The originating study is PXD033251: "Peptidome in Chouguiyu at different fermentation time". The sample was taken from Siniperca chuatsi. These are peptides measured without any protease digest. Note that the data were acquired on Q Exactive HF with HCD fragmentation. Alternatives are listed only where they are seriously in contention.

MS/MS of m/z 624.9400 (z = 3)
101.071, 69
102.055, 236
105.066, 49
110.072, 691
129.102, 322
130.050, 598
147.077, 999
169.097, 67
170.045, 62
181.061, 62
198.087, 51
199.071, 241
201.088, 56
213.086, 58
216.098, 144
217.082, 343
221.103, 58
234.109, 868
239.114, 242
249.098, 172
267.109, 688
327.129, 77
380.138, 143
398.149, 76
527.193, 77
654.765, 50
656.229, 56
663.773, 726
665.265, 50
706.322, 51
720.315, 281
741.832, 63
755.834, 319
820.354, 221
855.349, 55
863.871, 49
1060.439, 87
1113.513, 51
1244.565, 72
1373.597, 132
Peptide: HEMEEAQERADIAESQ
Probability: 0.99
Alternatives: none
Modified residues: none
Monoisotopic mass: 1871.7956 Da
Intensity explained: 82%
Backbone bonds with an ion: 9 of 15
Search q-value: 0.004
Observed mass: 1871.798 Da
Order not fixed by the main ion series: H1-E2, A6-D11
Peak assignments: 101.071 (imm(Q)); 102.055 (imm(E)); 110.072 (imm(H)); 130.050 (y1-NH3+); 147.077 (y1+); 201.088 (internal-EA); 216.098 (y2-H2O+); 217.082 (y2-NH3+); 234.109 (y2+); 239.114 (a2+); 249.098 (b2-H2O+); 267.109 (b2+); 380.138 (b3-H2O+); 398.149 (b3+); 527.193 (b4+); 654.765 (b11-H2O++); 656.229 (b5+); 663.773 (b11++); 720.315 (b12++); 755.834 (b13++); 820.354 (b14++); 863.871 (b15++)